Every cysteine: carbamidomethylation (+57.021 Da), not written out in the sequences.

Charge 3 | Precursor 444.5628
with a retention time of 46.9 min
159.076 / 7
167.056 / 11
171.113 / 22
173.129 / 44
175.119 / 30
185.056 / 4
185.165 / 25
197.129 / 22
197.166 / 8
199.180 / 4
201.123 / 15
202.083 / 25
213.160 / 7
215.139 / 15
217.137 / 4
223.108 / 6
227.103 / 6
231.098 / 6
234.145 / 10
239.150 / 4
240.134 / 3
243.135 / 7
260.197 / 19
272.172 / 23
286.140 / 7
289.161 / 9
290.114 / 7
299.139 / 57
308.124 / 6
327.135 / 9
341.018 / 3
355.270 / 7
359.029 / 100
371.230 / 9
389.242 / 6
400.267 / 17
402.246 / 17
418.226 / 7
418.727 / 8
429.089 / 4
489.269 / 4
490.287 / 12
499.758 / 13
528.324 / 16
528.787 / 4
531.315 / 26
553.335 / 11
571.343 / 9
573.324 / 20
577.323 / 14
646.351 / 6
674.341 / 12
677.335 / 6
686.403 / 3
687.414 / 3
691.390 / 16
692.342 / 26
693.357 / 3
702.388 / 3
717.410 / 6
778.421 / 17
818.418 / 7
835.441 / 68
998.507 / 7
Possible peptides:
1. GIYYGSYQKPR	50%
2. GLYYGSYQKPR	50%
Mass alone cannot separate the I and L versions.
Neutral mass: 1330.667 Da
Marked peaks, taking the likeliest candidate: 171.113 (b(2)) | 175.119 (y(1)) | 272.172 (y(2)) | 290.114 (YGS-H2O internal) | 308.124 (YGS internal) | 400.267 (y(3)) | 418.226 (y(7)²⁺) | 499.758 (y(8)²⁺) | 528.324 (y(4)) | 691.390 (y(5)) | 778.421 (y(6)) | 818.418 (y(7)-NH3) | 835.441 (y(7)) | 998.507 (y(8))

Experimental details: The digest was prepared with trypsin. The instrument used was Q Exactive.